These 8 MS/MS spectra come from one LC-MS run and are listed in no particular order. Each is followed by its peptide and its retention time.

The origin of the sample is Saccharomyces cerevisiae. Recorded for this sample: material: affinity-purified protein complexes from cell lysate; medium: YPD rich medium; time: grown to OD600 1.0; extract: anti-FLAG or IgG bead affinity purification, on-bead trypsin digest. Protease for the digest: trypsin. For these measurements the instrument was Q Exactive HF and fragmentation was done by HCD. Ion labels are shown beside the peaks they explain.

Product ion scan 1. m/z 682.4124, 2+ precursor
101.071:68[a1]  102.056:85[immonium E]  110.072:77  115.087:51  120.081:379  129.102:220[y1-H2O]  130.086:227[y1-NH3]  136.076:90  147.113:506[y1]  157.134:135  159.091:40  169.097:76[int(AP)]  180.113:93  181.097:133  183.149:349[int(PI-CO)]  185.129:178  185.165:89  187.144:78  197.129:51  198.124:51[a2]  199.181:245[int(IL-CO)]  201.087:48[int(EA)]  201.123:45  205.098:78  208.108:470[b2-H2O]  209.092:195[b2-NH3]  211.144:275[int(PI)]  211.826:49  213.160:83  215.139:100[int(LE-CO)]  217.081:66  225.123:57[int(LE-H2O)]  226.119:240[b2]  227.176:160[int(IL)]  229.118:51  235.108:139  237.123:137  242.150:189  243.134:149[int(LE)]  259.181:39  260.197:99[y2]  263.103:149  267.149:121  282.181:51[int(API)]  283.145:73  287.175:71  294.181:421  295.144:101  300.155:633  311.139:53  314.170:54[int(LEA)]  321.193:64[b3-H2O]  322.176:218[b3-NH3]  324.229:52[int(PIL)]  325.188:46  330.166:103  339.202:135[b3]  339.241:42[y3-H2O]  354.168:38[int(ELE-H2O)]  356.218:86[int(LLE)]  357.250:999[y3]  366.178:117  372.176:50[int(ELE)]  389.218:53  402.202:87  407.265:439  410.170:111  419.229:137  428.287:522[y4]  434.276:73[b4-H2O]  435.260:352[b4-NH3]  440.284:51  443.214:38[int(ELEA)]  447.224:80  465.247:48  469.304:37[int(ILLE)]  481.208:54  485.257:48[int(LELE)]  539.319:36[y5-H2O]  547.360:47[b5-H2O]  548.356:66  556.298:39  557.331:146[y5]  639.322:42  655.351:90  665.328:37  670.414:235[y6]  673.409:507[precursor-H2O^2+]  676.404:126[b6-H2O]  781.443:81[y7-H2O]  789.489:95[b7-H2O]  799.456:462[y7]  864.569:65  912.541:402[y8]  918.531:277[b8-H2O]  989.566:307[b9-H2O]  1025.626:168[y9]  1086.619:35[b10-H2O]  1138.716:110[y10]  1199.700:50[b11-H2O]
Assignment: QPILLELEAPIK
Confidence: 0.99
Elution time: 55.4 minutes

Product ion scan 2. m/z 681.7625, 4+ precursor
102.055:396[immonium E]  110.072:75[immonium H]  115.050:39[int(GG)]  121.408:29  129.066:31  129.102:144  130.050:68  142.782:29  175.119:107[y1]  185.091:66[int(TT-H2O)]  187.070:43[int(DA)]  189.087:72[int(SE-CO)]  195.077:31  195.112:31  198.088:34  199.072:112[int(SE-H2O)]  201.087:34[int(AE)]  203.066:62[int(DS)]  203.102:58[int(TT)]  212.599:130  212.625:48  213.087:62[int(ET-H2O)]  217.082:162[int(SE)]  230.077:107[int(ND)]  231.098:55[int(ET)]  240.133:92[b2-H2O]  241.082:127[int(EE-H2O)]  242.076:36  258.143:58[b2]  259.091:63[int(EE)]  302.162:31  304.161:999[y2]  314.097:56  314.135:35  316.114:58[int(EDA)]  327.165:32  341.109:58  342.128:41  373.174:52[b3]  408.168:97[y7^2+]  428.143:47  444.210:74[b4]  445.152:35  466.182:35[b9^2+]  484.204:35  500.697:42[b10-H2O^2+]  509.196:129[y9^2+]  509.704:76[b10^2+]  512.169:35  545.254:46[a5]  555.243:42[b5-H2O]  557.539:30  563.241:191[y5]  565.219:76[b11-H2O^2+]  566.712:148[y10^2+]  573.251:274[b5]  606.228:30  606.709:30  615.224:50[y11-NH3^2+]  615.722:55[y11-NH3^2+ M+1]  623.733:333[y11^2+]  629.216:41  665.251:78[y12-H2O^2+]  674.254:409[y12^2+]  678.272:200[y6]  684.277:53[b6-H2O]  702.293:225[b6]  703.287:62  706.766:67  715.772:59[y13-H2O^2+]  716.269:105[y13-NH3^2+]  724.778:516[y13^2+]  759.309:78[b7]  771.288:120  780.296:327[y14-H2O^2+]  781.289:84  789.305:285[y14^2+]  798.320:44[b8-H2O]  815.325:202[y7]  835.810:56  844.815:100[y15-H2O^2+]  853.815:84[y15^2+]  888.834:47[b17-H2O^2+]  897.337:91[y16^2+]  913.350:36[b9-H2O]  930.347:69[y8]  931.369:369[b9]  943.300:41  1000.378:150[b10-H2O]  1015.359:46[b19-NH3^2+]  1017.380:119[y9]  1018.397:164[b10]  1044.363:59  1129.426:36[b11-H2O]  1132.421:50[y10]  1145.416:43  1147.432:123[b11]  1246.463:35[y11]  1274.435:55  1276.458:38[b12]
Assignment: KEDAEEGGDSEETTNDSDHDSGDER
Confidence: 0.99
Elution time: 8.0 minutes

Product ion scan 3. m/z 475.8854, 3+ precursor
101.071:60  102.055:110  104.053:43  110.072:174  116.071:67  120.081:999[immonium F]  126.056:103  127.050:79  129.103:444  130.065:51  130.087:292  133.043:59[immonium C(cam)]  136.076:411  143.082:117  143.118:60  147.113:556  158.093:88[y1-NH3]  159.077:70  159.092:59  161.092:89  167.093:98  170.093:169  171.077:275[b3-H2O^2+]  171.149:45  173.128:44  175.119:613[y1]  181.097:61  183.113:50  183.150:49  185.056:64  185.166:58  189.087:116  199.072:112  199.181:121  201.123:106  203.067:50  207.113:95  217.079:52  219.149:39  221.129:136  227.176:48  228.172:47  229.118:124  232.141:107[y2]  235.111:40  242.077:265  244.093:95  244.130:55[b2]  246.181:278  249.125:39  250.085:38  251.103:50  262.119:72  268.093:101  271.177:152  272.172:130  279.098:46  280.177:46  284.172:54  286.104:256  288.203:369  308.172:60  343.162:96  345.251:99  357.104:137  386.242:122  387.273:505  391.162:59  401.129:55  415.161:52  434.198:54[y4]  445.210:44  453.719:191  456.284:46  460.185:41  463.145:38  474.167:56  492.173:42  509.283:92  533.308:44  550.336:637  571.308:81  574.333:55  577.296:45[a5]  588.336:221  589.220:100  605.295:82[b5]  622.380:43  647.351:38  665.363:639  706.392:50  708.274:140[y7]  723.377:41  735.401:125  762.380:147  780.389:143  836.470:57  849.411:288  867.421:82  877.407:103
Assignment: KDDFVIGGC[+57.0215]SDGR
Confidence: 0.95
Elution time: 13.3 minutes

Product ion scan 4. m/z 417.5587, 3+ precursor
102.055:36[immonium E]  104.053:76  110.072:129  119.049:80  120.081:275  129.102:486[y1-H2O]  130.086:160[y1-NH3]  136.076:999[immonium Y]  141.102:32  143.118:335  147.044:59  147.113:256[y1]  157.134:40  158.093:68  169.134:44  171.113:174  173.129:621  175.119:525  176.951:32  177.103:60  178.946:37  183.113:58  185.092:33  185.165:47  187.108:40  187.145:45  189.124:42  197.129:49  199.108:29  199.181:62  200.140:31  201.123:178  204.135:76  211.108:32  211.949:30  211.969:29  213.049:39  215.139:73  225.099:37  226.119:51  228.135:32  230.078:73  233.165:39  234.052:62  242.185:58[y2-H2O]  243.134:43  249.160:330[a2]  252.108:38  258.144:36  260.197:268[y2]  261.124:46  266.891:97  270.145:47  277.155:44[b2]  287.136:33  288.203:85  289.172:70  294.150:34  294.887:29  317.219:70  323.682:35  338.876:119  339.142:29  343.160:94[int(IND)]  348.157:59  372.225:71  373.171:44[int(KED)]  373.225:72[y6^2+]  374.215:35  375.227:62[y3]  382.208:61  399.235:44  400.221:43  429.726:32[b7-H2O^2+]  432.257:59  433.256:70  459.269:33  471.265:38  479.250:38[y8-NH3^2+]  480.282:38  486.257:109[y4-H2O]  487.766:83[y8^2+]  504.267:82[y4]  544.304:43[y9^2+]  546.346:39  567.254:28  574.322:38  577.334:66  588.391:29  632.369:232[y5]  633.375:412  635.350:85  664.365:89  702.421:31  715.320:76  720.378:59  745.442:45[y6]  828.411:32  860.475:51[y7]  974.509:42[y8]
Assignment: YINDLKEDLK
Confidence: 0.99
Elution time: 14.3 minutes

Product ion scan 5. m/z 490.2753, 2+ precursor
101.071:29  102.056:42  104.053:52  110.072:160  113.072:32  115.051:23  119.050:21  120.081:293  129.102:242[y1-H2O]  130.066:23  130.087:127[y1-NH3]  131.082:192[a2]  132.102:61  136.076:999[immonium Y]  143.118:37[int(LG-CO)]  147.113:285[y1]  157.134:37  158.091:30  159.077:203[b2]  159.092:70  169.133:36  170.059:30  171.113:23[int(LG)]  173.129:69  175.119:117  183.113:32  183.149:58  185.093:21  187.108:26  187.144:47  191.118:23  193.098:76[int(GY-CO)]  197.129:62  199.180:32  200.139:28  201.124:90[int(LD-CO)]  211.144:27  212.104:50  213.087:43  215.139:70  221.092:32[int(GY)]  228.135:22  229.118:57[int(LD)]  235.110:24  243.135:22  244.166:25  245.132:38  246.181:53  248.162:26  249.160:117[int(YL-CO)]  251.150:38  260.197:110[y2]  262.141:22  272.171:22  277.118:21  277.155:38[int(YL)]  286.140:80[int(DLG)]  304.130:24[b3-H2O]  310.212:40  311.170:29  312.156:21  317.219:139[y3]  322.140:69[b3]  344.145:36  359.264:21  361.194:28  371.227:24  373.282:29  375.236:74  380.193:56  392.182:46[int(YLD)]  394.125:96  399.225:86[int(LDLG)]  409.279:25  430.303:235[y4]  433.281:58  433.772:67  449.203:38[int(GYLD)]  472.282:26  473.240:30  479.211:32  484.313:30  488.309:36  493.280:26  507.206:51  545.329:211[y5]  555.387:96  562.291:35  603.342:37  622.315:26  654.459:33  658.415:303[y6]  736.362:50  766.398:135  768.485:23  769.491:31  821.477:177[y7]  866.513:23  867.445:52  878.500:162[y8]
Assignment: TGYLDLGIK
Confidence: 0.99
Elution time: 33.0 minutes

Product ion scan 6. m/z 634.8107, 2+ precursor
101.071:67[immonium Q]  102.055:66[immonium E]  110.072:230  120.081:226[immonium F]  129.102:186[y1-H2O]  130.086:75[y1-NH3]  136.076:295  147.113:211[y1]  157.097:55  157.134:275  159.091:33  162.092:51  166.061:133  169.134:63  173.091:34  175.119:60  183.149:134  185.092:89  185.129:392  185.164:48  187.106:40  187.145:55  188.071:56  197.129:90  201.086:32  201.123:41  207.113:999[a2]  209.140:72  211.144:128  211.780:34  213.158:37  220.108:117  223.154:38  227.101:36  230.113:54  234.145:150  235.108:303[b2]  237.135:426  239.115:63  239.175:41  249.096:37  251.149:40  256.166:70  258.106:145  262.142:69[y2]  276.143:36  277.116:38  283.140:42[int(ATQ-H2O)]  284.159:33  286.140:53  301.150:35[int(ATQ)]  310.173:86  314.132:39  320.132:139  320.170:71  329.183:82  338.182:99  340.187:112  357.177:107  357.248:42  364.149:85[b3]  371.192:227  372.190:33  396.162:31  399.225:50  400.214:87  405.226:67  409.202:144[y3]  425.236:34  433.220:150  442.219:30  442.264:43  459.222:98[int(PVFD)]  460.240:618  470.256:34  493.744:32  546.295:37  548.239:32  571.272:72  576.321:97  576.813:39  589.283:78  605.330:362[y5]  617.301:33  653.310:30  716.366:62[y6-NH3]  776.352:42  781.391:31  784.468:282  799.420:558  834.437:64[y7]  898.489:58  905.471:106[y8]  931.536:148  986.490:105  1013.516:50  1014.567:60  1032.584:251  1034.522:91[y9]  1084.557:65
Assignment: SFEATQPVFDK
Confidence: 0.99
Elution time: 19.4 minutes

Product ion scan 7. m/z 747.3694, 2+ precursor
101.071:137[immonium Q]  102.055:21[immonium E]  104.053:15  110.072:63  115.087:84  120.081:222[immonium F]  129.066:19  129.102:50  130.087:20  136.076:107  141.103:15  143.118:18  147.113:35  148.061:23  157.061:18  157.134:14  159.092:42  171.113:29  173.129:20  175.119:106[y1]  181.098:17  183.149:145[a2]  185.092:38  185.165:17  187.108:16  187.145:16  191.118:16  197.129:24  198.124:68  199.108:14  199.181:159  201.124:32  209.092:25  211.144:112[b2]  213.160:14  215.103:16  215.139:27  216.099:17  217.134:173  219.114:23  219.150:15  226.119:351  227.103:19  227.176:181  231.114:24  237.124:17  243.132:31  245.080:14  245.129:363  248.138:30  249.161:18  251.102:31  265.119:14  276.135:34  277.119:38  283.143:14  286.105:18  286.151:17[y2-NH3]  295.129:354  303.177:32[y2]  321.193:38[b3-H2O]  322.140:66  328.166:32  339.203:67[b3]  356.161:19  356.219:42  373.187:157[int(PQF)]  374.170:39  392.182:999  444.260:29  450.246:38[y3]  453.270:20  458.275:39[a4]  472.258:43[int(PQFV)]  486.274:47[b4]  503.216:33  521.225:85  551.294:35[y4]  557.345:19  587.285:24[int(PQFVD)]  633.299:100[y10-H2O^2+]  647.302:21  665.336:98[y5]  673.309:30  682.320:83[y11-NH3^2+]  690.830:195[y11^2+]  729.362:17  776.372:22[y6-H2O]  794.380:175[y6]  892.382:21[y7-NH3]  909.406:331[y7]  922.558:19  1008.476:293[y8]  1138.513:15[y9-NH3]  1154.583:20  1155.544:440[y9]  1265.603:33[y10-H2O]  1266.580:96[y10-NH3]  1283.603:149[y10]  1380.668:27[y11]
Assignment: LPQFVDENTFQR
Confidence: 0.99
Elution time: 37.0 minutes

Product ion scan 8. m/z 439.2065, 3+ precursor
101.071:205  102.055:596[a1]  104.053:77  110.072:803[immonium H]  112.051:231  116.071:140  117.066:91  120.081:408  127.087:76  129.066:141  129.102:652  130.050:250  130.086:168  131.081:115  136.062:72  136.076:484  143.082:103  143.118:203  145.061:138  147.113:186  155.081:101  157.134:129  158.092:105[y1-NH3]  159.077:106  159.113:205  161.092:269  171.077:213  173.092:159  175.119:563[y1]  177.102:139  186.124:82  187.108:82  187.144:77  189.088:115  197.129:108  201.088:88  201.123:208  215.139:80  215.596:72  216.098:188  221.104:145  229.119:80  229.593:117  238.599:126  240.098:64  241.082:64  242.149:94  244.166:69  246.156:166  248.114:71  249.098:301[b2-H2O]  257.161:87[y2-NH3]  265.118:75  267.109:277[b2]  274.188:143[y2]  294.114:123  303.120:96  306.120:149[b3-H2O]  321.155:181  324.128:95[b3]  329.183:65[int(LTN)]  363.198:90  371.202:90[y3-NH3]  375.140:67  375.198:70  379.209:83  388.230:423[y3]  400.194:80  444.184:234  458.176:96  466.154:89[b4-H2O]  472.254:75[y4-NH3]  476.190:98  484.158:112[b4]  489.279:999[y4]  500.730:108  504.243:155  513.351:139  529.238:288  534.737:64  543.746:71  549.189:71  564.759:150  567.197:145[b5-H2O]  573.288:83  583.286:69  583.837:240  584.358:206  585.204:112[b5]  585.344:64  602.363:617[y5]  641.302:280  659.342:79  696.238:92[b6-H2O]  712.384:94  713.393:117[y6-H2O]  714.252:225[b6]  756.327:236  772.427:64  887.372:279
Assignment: EHGC[+57.0215]TELTNVR
Confidence: 0.99
Elution time: 9.5 minutes